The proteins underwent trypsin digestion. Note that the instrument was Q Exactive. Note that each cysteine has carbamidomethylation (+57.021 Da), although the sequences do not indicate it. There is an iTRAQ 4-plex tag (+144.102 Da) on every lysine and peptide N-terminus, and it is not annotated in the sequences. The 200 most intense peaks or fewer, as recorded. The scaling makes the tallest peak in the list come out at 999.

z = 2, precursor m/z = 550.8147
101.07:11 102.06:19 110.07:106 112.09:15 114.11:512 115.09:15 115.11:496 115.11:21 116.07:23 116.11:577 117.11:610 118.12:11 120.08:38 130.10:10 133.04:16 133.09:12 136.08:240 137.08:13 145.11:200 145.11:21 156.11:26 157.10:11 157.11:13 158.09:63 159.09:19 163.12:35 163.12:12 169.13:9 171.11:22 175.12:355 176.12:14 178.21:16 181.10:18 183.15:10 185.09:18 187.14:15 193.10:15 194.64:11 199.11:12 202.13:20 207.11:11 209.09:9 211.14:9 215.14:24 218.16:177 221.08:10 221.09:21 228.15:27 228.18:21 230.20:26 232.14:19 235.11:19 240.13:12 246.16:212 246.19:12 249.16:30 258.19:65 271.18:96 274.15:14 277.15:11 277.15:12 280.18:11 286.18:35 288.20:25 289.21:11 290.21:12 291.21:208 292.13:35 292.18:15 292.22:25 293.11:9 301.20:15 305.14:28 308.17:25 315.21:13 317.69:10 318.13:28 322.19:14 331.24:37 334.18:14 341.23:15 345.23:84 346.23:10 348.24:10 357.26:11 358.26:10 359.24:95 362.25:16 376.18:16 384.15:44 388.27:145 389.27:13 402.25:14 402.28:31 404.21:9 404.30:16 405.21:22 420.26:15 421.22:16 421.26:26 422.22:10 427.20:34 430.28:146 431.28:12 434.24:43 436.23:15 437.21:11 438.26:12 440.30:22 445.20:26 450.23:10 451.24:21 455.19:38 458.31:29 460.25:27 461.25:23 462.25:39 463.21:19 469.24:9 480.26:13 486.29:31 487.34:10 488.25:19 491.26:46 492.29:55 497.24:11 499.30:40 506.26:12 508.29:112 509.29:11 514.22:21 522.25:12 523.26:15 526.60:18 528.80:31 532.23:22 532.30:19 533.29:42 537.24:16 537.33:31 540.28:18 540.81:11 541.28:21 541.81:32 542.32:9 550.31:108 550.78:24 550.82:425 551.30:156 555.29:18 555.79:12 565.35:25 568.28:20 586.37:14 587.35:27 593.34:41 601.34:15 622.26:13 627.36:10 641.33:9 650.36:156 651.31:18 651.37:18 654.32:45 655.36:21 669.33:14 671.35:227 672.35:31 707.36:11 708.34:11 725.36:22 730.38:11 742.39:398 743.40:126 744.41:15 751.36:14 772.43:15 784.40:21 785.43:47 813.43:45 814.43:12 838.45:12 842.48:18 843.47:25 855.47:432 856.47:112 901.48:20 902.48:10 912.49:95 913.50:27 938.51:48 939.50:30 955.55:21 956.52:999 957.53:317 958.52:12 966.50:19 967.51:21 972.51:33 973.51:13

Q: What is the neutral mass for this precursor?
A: Multiplying (m/z − 1.00728) by 2 gives a neutral mass of 1099.615 Da.

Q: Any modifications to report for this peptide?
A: None.

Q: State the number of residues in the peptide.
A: It contains 8 residues.

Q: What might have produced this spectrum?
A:
#1 TIAYGYIR, probability 0.99

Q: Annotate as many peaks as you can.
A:
* 117.11 = reporter
* 116.11 = reporter
* 114.11 = reporter
* 115.11 = reporter
* 855.47 = y7
* 550.82 = precursor 2+
* 742.39 = y6
* 175.12 = y1
* 136.08 = immonium Y
* 671.35 = y5
* 246.16 = b1
* 145.11 = tag ion
* 218.16 = a1
* 650.36 = b5
* 430.28 = b3
* 743.40 = y6 isotope
* 508.29 = y4
* 856.47 = y7 isotope
* 271.18 = y2-NH3
* 359.24 = b2
* 158.09 = y1-NH3
* 785.43 = a6
* 491.26 = y4-NH3
* 654.32 = y5-NH3
* 813.43 = b6
* 384.15 = internal YGY
* 434.24 = y3-NH3
* 593.34 = b4
* 455.19 = internal AYGY
* 331.24 = a2
* 292.13 = internal AYG
* 541.81 = precursor-H2O 2+
* 672.35 = y5 isotope
* 402.28 = a3
* 249.16 = internal YI-CO
* 565.35 = a4
* 288.20 = y2
* 405.21 = internal IAYG
* 725.36 = y6-NH3
* 221.09 = internal YG
* 115.11 = reporter
* 235.11 = internal AY
* 651.37 = b5 isotope
* 744.41 = y6 2nd isotope
* 112.09 = immonium R-NH3
* 193.10 = internal YG-CO
* 341.23 = b2-H2O
* 334.18 = internal GYI
* 176.12 = y1 isotope
* 157.11 = y1-H2O
* 137.08 = immonium Y isotope
* 838.45 = y7-NH3
* 431.28 = b3 isotope
* 277.15 = internal YI
* 814.43 = b6 isotope
* 207.11 = internal AY-CO
* 289.21 = y2 isotope
* 509.29 = y4 isotope
* 497.24 = internal YGYI
* 118.12 = reporter isotope
* 542.32 = precursor-H2O 2+ isotope